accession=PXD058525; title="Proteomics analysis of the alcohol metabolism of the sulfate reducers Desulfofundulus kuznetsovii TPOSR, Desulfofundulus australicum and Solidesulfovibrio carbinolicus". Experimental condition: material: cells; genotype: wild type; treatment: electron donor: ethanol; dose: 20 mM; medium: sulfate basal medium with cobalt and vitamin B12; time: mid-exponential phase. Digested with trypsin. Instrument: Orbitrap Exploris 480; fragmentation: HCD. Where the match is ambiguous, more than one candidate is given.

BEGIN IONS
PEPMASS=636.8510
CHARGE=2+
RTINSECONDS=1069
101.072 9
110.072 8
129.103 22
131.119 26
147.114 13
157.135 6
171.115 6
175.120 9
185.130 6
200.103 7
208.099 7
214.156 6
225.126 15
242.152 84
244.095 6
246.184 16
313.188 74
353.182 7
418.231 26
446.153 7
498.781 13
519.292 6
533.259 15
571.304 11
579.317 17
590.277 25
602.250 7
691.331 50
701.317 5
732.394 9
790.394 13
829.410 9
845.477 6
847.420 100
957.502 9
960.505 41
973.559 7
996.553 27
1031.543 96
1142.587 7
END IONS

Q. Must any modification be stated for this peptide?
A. Yes. Modification entry: deamidation on N9.

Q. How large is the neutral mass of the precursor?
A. Mass (neutral) 1271.687 Da, computed as (m/z − 1.00728) × 2.

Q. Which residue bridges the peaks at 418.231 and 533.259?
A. The gap comes to 115.028. The residue that fits is asparagine (N) with deamidation, residue mass 115.027.

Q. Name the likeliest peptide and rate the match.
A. IQAIGVTGN[Deamidated]GDVK (99%)

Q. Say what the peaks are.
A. 847.420 y9; 1031.543 y11; 242.152 b2; 313.188 b3; 691.331 y7; 960.505 y10; 418.231 y4; 590.277 y6; 129.103 y1-H2O; 246.184 y2; 533.259 y5; 225.126 b2-NH3; 147.114 y1; 790.394 y8; 571.304 y12-H2O(2+); 829.410 y9-H2O; 101.072 imm. Q; 200.103 QA internal; 214.156 a2; 157.135 AI-CO internal; 185.130 AI internal; 171.115 IG internal

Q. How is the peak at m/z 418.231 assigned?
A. The annotation at m/z 418.231 is y4, which stands for the last 4 residues (GDVK), charge 1+.

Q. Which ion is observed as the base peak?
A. m/z 847.420 represents y9, namely the last 9 residues (GVTGNGDVK), charge 1+.